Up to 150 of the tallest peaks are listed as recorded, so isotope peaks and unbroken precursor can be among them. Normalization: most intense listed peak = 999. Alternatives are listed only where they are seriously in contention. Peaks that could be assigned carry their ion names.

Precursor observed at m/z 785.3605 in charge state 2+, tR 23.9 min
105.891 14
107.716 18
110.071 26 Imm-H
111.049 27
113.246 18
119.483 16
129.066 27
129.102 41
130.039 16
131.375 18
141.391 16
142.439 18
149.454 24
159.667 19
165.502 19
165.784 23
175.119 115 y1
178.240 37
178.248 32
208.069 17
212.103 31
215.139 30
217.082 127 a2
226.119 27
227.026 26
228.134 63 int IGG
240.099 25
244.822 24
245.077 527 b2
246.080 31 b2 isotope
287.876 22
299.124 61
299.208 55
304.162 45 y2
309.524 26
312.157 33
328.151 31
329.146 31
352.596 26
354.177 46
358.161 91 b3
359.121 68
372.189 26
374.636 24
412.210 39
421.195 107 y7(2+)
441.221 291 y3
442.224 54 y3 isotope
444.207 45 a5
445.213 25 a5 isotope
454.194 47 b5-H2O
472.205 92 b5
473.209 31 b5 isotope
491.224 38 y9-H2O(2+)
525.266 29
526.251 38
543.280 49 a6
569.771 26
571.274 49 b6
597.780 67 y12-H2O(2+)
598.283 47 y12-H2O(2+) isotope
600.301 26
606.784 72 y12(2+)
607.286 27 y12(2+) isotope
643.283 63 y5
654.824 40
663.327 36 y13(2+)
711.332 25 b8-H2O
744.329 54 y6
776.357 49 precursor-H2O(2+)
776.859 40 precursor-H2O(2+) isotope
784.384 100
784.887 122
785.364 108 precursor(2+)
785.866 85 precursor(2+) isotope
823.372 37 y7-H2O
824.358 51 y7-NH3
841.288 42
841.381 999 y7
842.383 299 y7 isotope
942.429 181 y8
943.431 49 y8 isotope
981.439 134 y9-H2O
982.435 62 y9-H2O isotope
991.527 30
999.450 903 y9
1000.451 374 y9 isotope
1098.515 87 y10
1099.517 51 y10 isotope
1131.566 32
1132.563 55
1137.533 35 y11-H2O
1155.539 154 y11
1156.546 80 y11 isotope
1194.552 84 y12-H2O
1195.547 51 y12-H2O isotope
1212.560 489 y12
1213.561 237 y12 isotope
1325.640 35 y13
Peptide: DEIGGVGTPTSDHER (99%)
Modified residues: none
Molecular formula: C63H100N20O27
Calculated monoisotopic mass: 1568.7067 Da
Precursor mass error: -0.1 ppm
Explained intensity: 81%
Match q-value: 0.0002

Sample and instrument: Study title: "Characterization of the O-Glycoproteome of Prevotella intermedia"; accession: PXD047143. Sample source (organism): Prevotella intermedia ATCC 25611 = DSM 20706. Sample conditions: strain: ATCC 25611. The proteins were cleaved with trypsin. Acquisition details: instrument Orbitrap Fusion Lumos, fragmentation HCD.